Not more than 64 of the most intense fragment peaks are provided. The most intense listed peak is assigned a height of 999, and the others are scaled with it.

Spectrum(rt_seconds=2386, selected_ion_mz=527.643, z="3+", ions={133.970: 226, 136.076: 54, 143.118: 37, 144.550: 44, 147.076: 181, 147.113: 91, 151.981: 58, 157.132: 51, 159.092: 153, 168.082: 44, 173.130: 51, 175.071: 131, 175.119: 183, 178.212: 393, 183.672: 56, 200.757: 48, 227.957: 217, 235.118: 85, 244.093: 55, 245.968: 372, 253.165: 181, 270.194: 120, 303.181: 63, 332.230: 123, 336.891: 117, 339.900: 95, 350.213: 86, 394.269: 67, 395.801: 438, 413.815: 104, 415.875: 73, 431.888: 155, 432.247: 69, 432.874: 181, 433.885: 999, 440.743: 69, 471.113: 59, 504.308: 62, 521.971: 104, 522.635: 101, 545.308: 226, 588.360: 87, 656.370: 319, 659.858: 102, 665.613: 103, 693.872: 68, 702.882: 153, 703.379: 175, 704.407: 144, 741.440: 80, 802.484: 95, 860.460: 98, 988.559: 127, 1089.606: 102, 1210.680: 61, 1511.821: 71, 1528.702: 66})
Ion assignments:
175.119 → y_1
588.360 → y_5
656.370 → y_12++
270.194 → b_2
504.308 → b_4
303.181 → b_5++
440.743 → b_8++
741.440 → y_7-NH3
253.165 → b_2-NH3
521.971 → prec-NH3+++
Ranking:
1) IRPHTFAGLSGLRR - 0.90
PTMs: none; Calculated monoisotopic mass: 1579.9059 Da; Matched intensity: 16%; Bonds covered: 6 of 13; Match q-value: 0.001; Precursor neutral mass: 1579.907 Da; Stretches of unproven order: I1-R2, P3-H4, F6-G8, S10-R13
Likely also present: SSSDLTWDNLKGKK, charge 3, m/z 526.94; its peaks: y_1 147.113, b_2 175.071, y_3 332.230, y_7 802.484, y_8 988.559, y_9 1089.606

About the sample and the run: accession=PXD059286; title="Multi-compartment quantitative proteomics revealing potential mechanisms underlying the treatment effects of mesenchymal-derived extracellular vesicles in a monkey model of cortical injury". Species: Macaca mulatta. Experimental condition: material: depleted plasma; health: cortical injury of primary motor cortex; time: 14 days after injury (before second infusion). Proteolysis was carried out with trypsin. Data were collected with HCD fragmentation on Orbitrap Fusion Lumos.